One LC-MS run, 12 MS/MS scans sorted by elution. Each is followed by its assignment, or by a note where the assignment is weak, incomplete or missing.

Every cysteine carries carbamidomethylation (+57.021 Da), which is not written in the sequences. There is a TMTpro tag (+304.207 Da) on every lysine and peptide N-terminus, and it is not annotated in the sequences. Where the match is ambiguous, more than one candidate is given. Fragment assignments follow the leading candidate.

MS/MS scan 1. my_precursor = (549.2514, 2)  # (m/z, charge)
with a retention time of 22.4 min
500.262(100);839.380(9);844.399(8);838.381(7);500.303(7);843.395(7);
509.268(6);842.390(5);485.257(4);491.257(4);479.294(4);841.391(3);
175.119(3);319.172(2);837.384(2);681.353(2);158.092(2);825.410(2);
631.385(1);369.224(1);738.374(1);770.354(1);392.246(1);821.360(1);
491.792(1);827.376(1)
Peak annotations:
ion	m/z
y1-NH3+	158.092
y1+	175.119
y3+	319.172
b1+	392.246
precursor-H3PO4++	500.262
b4-H3PO4+	681.353
b5-H3PO4+	738.374
b6-H3PO4+	825.410
Likeliest peptide: SYGS[Phospho]GSR (very likely)

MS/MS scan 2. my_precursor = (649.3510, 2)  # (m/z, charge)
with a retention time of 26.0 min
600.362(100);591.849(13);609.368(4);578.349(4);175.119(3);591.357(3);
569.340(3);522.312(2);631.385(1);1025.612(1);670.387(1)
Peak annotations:
ion	m/z
y1+	175.119
y5+	569.340
precursor-H3PO4++	600.362
b3-H3PO4+	631.385
y6+	670.387
b7-H3PO4+	1025.612
Likeliest peptide: S[Phospho]RTPPVTR (very likely); alternatively SRT[Phospho]PPVTR (long shot)
Positional isomers that this scan does not fully resolve.

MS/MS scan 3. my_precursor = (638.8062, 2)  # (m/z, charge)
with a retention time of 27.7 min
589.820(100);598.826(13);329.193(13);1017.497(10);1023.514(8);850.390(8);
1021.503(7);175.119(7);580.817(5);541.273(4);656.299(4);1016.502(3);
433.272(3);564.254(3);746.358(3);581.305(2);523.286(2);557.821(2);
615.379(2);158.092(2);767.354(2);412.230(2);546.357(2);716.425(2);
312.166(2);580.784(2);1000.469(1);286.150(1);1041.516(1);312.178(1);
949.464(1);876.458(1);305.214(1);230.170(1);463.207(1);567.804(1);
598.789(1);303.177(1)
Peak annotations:
ion	m/z
y1-NH3+	158.092
y1+	175.119
y2-NH3+	286.150
y2+	303.177
whole tag	305.214
b1+	433.272
y3+	463.207
b2+	546.357
y4+	564.254
precursor-H3PO4++	589.820
b3-H3PO4+	615.379
b4-H3PO4+	716.425
y6-H3PO4+	746.358
b5-H3PO4+	876.458
Likeliest peptide: QLS[Phospho]TCQR (near certain)

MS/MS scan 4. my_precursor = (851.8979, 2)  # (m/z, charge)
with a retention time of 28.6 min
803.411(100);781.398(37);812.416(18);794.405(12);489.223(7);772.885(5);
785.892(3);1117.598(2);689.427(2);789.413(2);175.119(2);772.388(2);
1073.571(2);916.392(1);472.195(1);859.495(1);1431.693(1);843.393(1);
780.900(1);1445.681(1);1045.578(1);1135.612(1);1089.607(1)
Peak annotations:
ion	m/z
y1+	175.119
y4-NH3+	472.195
y4+	489.223
b3+	689.427
precursor-NH3++	843.393
b5-H3PO4+	859.495
y8-H3PO4+	916.392
Likeliest peptide: IRDTS[Phospho]QEPCGR (toss-up); alternatively IRDT[Phospho]SQEPCGR (long shot)
Positional isomers that this scan does not fully resolve.

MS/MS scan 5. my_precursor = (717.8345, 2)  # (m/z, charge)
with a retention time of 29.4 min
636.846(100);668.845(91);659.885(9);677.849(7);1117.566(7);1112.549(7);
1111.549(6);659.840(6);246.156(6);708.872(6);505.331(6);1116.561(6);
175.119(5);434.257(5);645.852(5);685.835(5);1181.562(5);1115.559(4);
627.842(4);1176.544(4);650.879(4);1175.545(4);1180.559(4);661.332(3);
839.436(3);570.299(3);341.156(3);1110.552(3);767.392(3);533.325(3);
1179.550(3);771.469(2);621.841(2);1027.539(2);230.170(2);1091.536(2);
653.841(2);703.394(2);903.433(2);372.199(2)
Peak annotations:
ion	m/z
y1+	175.119
y2+	246.156
y4-H3PO4+	372.199
b1+	434.257
a2+	505.331
b2+	533.325
y6-H3PO4+	570.299
precursor-H3PO4++	668.845
precursor-CH4SO++	685.835
b4-CH4SO+	703.394
b4+	767.392
y9-H3PO4+	903.433
b8-H3PO4+	1091.536
Likeliest peptide: EVM[Oxidation]SPTGS[Phospho]AR (very likely); alternatively EVM[Oxidation]SPT[Phospho]GSAR (long shot)
Positional isomers that this scan does not fully resolve.

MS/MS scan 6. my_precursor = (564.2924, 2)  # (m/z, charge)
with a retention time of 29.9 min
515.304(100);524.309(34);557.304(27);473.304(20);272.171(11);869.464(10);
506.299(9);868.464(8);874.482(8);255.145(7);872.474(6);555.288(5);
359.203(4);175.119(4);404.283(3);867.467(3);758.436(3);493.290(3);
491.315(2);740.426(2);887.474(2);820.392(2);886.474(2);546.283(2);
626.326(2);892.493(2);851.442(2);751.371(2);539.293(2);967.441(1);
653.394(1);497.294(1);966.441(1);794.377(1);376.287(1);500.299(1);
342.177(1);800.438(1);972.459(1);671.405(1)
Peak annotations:
ion	m/z
y1+	175.119
y2-NH3+	255.145
y2+	272.171
y3-NH3+	342.177
y3+	359.203
a1+	376.287
b1+	404.283
b2-H3PO4+	473.304
precursor-H3PO4++	515.304
y5-H2O+	539.293
precursor-H2O++	555.288
y5+	557.304
y6-H3PO4+	626.326
b4-H3PO4+	671.405
b4-H2O+	751.371
b5-H3PO4+	758.436
Likeliest peptide: VS[Phospho]PTSPR (near certain)

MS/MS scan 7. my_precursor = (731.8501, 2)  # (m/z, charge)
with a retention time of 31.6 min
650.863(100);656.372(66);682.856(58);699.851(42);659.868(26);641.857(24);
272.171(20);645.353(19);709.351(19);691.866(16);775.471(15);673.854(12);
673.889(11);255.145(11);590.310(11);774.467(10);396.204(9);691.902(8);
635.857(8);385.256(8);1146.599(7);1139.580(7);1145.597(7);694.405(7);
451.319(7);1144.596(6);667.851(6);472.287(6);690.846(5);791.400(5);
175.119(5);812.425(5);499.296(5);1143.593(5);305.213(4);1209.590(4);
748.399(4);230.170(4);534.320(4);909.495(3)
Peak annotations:
ion	m/z
y1+	175.119
y2-NH3+	255.145
y2+	272.171
whole tag	305.213
y3+	385.256
y4+	472.287
y6+	656.372
precursor-H3PO4++	682.856
precursor-CH4SO++	699.851
b4-H3PO4+	709.351
y8-H3PO4+	812.425
Likeliest peptide: M[Oxidation]TSS[Phospho]PSSIPR (very likely); alternatively M[Oxidation]TS[Phospho]SPSSIPR (long shot)
Positional isomers that this scan does not fully resolve.

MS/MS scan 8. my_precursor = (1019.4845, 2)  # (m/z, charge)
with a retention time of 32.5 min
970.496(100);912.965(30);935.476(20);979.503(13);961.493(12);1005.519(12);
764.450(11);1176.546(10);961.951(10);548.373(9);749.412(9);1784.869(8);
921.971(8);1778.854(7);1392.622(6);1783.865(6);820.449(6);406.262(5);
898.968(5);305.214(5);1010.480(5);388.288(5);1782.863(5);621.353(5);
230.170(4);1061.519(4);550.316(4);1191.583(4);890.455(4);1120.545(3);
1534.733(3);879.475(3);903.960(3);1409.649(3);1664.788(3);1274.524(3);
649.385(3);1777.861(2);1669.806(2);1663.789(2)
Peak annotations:
ion	m/z
whole tag	305.214
b1+	406.262
y2+	548.373
b3+	550.316
b4+	621.353
internal SEK	649.385
b5+	749.412
y4+	764.450
b6+	820.449
y5+	879.475
b13-H3PO4++	912.965
b7+	935.476
b13++	961.951
precursor-H3PO4++	970.496
y7-H3PO4+	1005.519
precursor-H2O++	1010.480
b9-H3PO4+	1061.519
y8-H3PO4+	1120.545
b10-H3PO4+	1176.546
y9-H3PO4+	1191.583
b10+	1274.524
b12-H3PO4+	1392.622
y13-H3PO4+	1534.733
Likeliest peptide: TGSAQADGS[Phospho]DSEKP (near certain)

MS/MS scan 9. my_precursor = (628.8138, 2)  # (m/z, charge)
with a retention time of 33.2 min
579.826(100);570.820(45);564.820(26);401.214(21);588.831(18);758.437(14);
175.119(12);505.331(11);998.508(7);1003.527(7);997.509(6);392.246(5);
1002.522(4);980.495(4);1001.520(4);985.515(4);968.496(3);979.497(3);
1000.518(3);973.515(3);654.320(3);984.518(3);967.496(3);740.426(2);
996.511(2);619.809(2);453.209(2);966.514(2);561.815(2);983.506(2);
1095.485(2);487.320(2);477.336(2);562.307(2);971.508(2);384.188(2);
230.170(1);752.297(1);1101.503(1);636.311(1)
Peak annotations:
ion	m/z
y1+	175.119
y3-NH3+	384.188
b1+	392.246
y3+	401.214
a2+	477.336
b2-H2O+	487.320
b2+	505.331
precursor-H3PO4++	579.826
precursor-H2O++	619.809
y6-H3PO4+	654.320
y6+	752.297
b5-H3PO4+	758.437
Likeliest peptide: SLPSS[Phospho]PER (very likely); alternatively SLPS[Phospho]SPER (long shot)
Positional isomers that this scan does not fully resolve.

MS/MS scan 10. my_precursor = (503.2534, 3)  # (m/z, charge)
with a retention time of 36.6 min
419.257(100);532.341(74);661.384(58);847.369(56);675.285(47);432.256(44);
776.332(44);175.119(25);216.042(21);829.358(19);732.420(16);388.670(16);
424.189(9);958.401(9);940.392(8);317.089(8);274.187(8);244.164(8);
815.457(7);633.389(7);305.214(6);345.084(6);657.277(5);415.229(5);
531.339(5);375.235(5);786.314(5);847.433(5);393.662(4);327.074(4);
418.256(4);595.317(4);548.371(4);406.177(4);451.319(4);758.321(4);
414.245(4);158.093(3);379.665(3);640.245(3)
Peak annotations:
ion	m/z
y1-NH3+	158.093
y1+	175.119
imm Y(ph)	216.042
y2+	274.187
whole tag	305.214
internal TY[Phospho]-CO	317.089
internal TY[Phospho]-H2O	327.074
internal TY[Phospho]	345.084
y3+	375.235
y6-H2O++	379.665
y6++	388.670
y4-H2O+	414.245
y4-NH3+	415.229
b1+	419.257
y7++	424.189
y4+	432.256
b2+	532.341
a3+	633.389
y5-H2O+	657.277
b3+	661.384
y5+	675.285
b4+	732.420
y6-H2O+	758.321
y6+	776.332
b5-H2O+	815.457
y7-H2O+	829.358
y7+	847.369
y8-H2O+	958.401
Likeliest peptide: NLEATY[Phospho]GTVR (near certain)

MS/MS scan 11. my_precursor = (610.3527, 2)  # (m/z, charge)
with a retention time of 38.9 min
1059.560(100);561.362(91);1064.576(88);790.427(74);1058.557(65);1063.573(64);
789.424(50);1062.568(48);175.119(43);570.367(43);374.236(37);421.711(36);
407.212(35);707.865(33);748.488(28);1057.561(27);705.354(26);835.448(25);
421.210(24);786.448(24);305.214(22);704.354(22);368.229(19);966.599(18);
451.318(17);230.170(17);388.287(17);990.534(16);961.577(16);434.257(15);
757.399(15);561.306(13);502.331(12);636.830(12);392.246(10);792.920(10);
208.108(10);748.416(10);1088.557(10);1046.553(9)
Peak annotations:
ion	m/z
y1+	175.119
whole tag	305.214
y3-NH3+	368.229
b1+	434.257
b4+	748.416
y7+	786.448
b5+	835.448
Likeliest peptide: ELSNSPLR (very likely)

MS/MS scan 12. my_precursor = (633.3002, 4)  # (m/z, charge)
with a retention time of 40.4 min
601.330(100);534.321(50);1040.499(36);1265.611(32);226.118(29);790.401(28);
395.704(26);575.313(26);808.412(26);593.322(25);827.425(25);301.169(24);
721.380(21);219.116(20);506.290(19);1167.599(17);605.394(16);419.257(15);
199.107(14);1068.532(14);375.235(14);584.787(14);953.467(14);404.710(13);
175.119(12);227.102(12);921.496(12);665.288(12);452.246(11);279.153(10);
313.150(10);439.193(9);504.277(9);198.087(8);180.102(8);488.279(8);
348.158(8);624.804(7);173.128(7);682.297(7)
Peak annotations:
ion	m/z
y1+	175.119
internal PE-CO	199.107
internal PQ	226.118
internal PE	227.102
y5++	301.169
internal PQS	313.150
internal SLM[Oxidation]	348.158
y3+	375.235
b1+	419.257
b2-H2O+	488.279
y4+	504.277
b2+	506.290
b3-H2O+	575.313
y11-H3PO4++	584.787
b3+	593.322
y5+	601.330
y12++	682.297
b4+	721.380
b5-H2O+	790.401
b5+	808.412
y7+	827.425
b6+	921.496
y9-H3PO4+	953.467
y10-H3PO4+	1040.499
b7+	1068.532
b8+	1167.599
y12-H3PO4+	1265.611
Likeliest peptide: NSSQSLM[Oxidation]VPQSGS[Phospho]PEPESIR (very likely)

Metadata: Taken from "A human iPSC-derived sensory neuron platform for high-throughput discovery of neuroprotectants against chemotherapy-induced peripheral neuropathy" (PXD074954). Taxonomy: Homo sapiens. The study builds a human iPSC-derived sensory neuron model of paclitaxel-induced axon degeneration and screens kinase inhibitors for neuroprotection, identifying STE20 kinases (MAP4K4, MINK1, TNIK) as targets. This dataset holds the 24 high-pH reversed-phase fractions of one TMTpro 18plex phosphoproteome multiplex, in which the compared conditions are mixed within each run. Conditions of this sample: run type: fraction series; extract: Fe-NTA phosphopeptide enrichment; fraction: 21. Protease used: trypsin. Fragmentation by HCD; spectra measured on Orbitrap Ascend.